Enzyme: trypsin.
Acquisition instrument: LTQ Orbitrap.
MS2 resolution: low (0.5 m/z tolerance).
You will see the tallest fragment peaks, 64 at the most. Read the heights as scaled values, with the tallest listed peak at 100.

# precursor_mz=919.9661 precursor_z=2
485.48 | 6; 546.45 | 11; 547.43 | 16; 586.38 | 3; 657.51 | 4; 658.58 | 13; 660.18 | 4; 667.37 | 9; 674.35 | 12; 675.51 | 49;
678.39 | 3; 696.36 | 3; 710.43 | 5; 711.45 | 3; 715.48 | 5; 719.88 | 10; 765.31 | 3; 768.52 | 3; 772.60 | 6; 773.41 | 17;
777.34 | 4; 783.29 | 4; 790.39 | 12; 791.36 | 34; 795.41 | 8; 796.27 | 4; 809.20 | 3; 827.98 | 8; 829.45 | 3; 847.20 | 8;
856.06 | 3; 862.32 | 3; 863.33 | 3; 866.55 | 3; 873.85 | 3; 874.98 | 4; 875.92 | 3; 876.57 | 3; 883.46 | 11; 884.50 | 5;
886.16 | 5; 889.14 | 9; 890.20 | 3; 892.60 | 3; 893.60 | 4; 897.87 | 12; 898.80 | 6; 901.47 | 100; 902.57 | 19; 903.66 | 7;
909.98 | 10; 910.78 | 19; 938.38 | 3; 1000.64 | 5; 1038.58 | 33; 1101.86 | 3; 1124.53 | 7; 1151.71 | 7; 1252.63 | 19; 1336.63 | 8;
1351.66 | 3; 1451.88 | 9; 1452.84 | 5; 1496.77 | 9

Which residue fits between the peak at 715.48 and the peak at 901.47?
Gap: 185.99 | Match: tryptophan (W) | Residue mass: 186.08

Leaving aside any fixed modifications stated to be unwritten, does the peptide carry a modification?
No, there is none to report.

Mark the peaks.
586.38 y5; 715.48 y6; 901.47 y7; 1038.58 y8; 1151.71 y9; 1252.63 y10; 1351.66 y11; 719.88 y12++; 827.98 y14++; 938.38 b9; 1124.53 b10; 1496.77 b13; 847.20 b15++; 883.46 y7-H2O; 667.37 y11-H2O++; 675.51 b12-H2O++; 773.41 a8; 902.57 y7 M+1

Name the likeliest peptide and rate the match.
IATDSVTIHWENEPVK
Probability correct: 99%
Competing matches: none in contention

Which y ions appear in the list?
y5, y6, y7, y8, y9, y10, y11, y12 and y14.